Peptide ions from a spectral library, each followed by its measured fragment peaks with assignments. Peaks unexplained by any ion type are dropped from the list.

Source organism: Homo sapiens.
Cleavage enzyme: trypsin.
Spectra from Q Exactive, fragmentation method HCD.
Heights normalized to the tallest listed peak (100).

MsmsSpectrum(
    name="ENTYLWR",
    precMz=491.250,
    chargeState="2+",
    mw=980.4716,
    ions={
    74.061: (10, "imm T"),
    84.045: (22, "imm E-H2O"),
    86.097: (100, "imm L/I"),
    102.056: (15, "a1"),
    136.077: (34, "imm Y"),
    175.121: (33, "y1"),
    226.084: (10, "b2-H2O"),
    327.133: (8, "b3-H2O"),
    361.203: (26, "y2"),
    474.288: (30, "y3"),
    637.352: (15, "y4"),
    738.407: (13, "y5")
}
)
ID confidence: 99%